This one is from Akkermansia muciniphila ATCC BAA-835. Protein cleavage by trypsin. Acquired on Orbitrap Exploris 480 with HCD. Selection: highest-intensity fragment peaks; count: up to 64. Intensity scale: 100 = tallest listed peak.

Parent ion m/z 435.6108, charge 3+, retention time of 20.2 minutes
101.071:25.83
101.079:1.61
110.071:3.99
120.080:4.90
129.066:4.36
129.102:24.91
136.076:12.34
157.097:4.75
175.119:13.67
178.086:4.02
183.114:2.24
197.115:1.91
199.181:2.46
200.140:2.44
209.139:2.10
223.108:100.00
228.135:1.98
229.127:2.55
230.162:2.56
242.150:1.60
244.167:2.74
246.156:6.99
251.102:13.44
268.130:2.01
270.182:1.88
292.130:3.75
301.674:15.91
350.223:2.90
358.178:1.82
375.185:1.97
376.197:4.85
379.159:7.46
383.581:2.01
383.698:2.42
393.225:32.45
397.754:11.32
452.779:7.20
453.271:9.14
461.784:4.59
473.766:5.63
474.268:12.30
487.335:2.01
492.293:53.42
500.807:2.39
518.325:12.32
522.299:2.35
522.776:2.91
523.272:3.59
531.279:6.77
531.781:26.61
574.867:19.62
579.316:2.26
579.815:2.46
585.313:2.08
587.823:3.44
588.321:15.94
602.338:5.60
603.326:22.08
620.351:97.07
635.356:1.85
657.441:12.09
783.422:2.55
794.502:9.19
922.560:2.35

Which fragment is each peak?
175.12 (y1+ +R); 246.16 (y2+ +A); 487.34 (y4+ +KL); 657.44 (y6+ +GI); 794.50 (y7+ +H); 397.75 (y7++); 922.56 (y8+ +Q); 461.78 (y8++); 518.33 (y9++ +L); 574.87 (y10++ +L); 383.58 (y10+++); 157.10 (b2+ +GV); 270.18 (b3+ +L); 229.13 (y2-NH3+); 453.27 (y8-NH3++); 129.10 (a2+); 101.07 (imm. Q); 110.07 (imm. H)

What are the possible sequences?
GVLLQHGIKLAR [very high, 99%]
Looks chimeric with: SYQVFAR (2+, m/z 435.73): 251.10 (b2+); 379.16 (b3+); 393.23 (y3+); 492.29 (y4+); 620.35 (y5+)